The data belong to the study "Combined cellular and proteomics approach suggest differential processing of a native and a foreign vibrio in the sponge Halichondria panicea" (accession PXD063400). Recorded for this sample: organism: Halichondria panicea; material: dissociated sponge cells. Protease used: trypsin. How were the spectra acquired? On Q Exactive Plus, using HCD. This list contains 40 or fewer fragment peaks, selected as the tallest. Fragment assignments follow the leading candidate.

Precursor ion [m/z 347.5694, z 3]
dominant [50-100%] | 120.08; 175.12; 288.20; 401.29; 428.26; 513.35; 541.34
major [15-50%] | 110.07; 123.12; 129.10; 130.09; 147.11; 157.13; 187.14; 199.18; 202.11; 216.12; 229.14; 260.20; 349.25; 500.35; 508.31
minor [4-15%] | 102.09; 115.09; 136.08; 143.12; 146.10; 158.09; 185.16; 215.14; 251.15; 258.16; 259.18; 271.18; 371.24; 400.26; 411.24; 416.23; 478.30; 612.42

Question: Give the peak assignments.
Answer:
y_1-NH3: 158.09
y_1: 175.12
internal TL-CO: 187.14
internal TL: 215.14
b_2: 258.16
b_5++: 271.18
y_2: 288.20
b_3: 371.24
a_4: 400.26
y_3: 401.29
b_4: 428.26
y_4: 500.35
a_5: 513.35
b_5: 541.34

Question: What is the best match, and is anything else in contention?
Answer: RTLGLVLLR
Posterior probability: 99%
Next best: n/a

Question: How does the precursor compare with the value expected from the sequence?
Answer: The m/z should be 347.5695 in theory, so the error is -0.2 ppm.

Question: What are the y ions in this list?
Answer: y1, y2, y3 and y4.

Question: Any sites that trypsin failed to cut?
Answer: Yes: after R1 (1 in all).